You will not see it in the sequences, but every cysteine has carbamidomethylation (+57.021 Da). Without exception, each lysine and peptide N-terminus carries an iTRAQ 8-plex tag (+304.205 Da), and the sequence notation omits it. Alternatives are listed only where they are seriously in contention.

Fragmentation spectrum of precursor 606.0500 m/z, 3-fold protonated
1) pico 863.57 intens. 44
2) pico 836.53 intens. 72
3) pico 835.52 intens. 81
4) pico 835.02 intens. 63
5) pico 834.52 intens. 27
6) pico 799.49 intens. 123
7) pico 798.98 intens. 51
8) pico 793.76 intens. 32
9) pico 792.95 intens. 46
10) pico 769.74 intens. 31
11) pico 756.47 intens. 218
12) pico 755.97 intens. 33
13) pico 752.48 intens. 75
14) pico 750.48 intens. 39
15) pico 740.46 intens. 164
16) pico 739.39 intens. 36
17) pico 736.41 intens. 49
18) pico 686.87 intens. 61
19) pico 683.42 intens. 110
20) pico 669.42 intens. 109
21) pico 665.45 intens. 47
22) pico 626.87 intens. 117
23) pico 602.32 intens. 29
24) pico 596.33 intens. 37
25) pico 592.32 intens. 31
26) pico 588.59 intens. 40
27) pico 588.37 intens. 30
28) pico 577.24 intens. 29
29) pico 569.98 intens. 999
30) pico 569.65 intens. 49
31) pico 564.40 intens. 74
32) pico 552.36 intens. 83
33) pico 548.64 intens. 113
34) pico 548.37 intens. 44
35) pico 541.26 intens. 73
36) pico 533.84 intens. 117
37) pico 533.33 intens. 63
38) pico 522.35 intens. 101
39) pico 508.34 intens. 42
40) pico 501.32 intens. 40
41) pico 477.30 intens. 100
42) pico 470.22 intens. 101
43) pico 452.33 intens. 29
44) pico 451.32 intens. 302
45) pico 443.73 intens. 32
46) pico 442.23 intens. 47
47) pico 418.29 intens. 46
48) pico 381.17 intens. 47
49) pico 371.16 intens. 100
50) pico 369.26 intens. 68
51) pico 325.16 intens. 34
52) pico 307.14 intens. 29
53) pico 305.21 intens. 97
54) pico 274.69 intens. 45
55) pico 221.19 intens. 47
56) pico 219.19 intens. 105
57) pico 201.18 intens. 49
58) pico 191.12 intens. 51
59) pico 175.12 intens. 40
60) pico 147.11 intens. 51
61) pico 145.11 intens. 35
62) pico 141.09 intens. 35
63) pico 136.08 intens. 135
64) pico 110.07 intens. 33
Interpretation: KSELWIK 95%
Modified residues: only the fixed ones
Chemical formula: C64[13C]21H142N19[15N]3O20
Monoisotopic mass: 1815.1386 Da
Error: -5.8 ppm
Intensity explained: 20%
Bonds covered: 5 of 6
Taxon: Phaeodactylum tricornutum
Precursor neutral mass: 1815.128 Da
Order not shown by the fragments: S2-E3
Labelled peaks: 305.21 is tag ion; 369.26 is b1^2; 451.32 is y1; 477.30 is b3^2; 533.84 is b4^2; 564.40 is y2; 626.87 is b5^2; 683.42 is b6^2; 750.48 is y3; 863.57 is y4

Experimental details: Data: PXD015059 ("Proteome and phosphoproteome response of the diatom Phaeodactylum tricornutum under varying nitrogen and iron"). Origin (species): Phaeodactylum tricornutum. Peptides were produced with trypsin as the protease. MS instrument: LTQ Orbitrap Velos.